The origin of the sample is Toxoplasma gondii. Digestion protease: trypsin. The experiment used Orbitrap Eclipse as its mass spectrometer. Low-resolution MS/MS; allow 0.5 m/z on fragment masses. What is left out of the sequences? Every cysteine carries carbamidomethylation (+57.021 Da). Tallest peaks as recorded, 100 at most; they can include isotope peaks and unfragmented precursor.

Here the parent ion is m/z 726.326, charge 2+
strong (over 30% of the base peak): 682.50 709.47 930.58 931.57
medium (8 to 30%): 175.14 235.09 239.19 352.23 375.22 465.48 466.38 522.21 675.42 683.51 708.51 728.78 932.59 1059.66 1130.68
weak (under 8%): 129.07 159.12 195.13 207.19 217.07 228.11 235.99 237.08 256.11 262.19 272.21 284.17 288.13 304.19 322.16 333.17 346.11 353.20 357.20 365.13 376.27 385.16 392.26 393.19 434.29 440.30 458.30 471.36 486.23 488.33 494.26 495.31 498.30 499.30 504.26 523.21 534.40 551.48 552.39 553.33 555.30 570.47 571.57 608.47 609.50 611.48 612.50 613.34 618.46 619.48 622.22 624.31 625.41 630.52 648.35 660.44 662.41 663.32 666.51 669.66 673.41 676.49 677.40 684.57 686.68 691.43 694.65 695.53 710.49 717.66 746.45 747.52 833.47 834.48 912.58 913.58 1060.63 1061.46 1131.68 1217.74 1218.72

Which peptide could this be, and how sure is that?
M(+15.99)SSAEPSAGPSTTGR
Confidence: firm, 99%

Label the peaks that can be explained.
y1 +R 175.14
y3 +TG 333.17
y4 +T 434.29
y6 +PS 618.46
y7 +G 675.42
y8 +A 746.45
y9 +S 833.47
y10 +P 930.58
y11 +E 1059.66
y12 +A 1130.68
y13 +S 1217.74
b2 +M(+15.99)S 235.09
b3 +S 322.16
b4 +A 393.19
b5 +E 522.21
y10-H2O 912.58
b2-H2O 217.07
b3-H2O 304.19
b4-H2O 375.22
a2 207.19
a5 494.26
b4-H2O isotope 376.27
y7 isotope 676.49
y8 isotope 747.52
y10 isotope 931.57
y11 isotope 1060.63
y12 isotope 1131.68
y13 isotope 1218.72

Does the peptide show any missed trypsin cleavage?
Missed cleavages: none.

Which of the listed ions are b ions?
b2, b3, b4 and b5.

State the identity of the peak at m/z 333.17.
The peak at m/z 333.17 is the ion y3, which here means the last 3 residues (TGR), charge 1+.